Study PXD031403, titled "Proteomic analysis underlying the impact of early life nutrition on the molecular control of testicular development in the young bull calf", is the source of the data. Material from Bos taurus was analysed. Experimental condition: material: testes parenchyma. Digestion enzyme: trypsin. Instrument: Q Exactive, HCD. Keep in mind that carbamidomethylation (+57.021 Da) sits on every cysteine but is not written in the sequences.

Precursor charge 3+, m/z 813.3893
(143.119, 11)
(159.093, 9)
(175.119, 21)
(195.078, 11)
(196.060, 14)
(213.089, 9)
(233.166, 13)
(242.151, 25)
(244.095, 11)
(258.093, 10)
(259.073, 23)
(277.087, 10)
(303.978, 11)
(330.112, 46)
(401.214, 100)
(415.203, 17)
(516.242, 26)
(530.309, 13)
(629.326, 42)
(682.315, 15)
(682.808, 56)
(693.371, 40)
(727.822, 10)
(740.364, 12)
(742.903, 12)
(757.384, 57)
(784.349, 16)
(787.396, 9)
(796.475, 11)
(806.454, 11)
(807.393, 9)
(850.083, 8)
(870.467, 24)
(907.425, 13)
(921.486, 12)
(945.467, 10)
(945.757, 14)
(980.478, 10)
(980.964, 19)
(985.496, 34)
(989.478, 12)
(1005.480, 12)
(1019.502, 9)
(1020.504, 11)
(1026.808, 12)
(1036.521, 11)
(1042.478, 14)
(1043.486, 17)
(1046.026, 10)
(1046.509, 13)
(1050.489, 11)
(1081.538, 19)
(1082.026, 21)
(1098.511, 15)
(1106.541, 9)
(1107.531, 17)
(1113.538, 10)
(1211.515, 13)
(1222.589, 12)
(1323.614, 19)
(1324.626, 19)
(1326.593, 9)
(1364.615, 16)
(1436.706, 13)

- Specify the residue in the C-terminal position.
  R, that is, arginine.

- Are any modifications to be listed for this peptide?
  Yes, it has oxidation on M2.

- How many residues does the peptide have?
  Its length is 20 residues.

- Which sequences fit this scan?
  EM(+15.99)AIQEFHLTDADDIYQNLR 90%

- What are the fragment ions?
  175.119 y(1) | 213.089 b(2)-CH4SO | 259.073 b(2)-H2O | 277.087 b(2) | 330.112 b(3)-H2O | 530.309 y(4) | 693.371 y(5) | 787.396 y(13)²⁺ | 806.454 y(6) | 807.393 precursor-H2O³⁺ | 921.486 y(7) | 980.478 y(16)-H2O²⁺ | 980.964 y(16)-NH3²⁺ | 989.478 y(16)²⁺ | 1019.502 y(8)-NH3 | 1036.521 y(8) | 1046.026 y(17)²⁺ | 1081.538 y(18)²⁺ | 1098.511 b(9)-NH3 | 1107.531 y(9) | 1222.589 y(10) | 1323.614 y(11) | 1324.626 y(11) iso1 | 1436.706 y(12)

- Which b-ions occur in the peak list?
  b2.

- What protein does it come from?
  Nesprin-2 (SYNE2, F1MF78), residues 1250 to 1269.